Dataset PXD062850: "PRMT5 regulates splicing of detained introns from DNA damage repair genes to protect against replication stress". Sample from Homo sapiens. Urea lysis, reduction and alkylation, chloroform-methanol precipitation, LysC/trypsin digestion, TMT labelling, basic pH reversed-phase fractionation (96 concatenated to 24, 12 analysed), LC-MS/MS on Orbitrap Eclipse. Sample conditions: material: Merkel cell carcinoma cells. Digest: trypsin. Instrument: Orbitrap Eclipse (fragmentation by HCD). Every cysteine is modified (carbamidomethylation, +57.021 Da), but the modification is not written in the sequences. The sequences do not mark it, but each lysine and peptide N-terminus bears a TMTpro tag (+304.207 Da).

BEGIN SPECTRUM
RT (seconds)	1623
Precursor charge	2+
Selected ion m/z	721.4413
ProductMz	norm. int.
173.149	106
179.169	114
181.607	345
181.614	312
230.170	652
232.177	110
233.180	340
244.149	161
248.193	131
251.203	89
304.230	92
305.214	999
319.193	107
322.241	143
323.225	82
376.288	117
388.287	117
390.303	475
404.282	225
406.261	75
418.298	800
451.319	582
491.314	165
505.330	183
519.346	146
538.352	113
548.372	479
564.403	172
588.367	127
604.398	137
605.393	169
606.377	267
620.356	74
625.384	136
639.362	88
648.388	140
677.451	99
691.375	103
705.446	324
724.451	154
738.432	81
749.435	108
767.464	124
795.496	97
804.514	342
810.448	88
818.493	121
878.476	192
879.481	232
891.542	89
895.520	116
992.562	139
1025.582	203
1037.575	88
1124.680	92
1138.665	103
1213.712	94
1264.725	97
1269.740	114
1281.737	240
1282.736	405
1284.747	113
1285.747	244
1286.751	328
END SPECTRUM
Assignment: LTETELK
Probability correct: 0.98
Modifications: only the fixed ones | Formula: C52[13C]14H114N10[15N]4O20 | Error: -0.3 ppm | Explained intensity: 28% | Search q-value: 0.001 | Order taken from the database: none
Fragment annotation: y1 at 451.319, y2 at 564.403, b1 at 418.298, b2 at 519.346, b3 at 648.388, b4 at 749.435, b5 at 878.476, a1 at 390.303, tag ion at 305.214